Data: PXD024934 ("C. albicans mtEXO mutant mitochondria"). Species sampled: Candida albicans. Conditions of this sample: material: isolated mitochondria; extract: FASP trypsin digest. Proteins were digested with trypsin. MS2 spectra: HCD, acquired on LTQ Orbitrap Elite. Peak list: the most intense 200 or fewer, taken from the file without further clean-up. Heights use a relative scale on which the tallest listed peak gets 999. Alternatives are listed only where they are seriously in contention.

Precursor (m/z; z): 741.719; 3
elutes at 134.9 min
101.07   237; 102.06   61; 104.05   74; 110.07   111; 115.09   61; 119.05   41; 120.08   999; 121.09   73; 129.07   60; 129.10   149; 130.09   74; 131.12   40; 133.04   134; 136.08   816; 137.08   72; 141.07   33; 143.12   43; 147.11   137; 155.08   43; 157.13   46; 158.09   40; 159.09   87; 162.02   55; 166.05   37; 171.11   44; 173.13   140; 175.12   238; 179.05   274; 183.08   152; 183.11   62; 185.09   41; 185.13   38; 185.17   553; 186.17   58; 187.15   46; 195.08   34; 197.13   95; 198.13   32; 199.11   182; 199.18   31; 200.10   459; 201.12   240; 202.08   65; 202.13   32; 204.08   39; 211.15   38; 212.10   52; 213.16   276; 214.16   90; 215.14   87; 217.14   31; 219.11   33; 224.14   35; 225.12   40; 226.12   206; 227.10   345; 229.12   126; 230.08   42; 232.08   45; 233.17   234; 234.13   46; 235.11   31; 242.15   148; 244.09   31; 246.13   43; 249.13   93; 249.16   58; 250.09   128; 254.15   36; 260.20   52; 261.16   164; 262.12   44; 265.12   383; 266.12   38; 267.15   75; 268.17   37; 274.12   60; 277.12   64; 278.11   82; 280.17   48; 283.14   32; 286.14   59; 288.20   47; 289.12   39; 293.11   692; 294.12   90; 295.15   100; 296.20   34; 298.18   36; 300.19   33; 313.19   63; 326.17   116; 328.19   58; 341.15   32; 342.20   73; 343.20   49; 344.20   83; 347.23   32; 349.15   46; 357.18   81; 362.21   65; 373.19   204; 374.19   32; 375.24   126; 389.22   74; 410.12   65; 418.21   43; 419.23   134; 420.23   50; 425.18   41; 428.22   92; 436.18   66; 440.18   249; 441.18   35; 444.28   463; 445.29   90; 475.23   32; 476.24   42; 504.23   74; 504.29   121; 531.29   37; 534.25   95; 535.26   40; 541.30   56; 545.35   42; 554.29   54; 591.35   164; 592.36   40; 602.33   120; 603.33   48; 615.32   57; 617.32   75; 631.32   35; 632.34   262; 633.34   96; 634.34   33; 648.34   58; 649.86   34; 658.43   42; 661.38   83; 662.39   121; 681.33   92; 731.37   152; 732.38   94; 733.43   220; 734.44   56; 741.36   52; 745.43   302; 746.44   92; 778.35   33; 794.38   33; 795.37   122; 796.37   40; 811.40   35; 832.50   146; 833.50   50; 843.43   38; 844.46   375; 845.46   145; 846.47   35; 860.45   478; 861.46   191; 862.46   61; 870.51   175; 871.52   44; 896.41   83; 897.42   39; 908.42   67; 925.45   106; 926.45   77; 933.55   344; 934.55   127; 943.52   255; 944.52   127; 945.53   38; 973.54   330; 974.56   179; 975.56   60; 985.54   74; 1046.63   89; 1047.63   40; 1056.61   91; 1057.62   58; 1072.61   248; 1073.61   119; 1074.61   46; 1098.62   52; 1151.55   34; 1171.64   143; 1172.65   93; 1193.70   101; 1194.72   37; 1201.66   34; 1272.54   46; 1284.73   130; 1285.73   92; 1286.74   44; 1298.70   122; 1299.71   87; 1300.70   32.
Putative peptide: VLSSNFYNPEVLDIQESLR (prob. 99%)
Mods: none
Matched intensity: 33%
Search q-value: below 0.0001
Protein: Metalloaminopeptidase (LAP41, A0A1D8PJE0)
Peaks accounted for: imm F = 120.08 | imm Y = 136.08 | a2 = 185.17 | y7 = 860.45 | y8 = 973.54 | y6 = 745.43 | b2 = 213.16 | y5 = 632.34 | y9 = 1072.61 | y1 = 175.12 | imm Q = 101.07 | y7 iso1 = 861.46 | y3 = 375.24 | y11 = 1298.70 | y9 iso1 = 1073.61 | internal-PEV = 326.17 | b8 = 925.45 | y5 iso1 = 633.34 | y6 iso1 = 746.44 | y11 iso1 = 1299.71 | internal-DIQ = 357.18 | b8 iso1 = 926.45 | imm F iso1 = 121.09 | internal-EVL = 342.20 | imm Y iso1 = 137.08 | b8-NH3 = 908.42 | internal-SSNF = 436.18 | y7 iso2 = 862.46 | imm E = 102.06 | a2 iso1 = 186.17 | internal-VLD = 328.19 | b6 = 648.34 | y5-NH3 = 615.32 | y2 = 288.20 | y9 iso2 = 1074.61 | internal-SNF = 349.15 | internal-NFY = 425.18 | y1-NH3 = 158.09 | internal-SSN = 289.12 | y7-NH3 = 843.43 | b6-NH3 = 631.32 | b7 = 811.40 | b10 = 1151.55 | y10 = 1201.66 | y11(2+) = 649.86 | b3 = 300.19 | y5 iso2 = 634.34 | b7-NH3 = 794.38 | internal-NPE = 341.15
Another precursor seems to contribute: AQLDLVIEALNER, 2+, precursor 742.41. Ions: b2 = 200.10 | b3 = 313.19 | b4 = 428.22 | y4 = 531.29 | b5 = 541.30 | y5 = 602.33 | y6 = 731.37 | y7 = 844.46 | y8 = 943.52 | y9 = 1056.61 | y10 = 1171.64 | y11 = 1284.73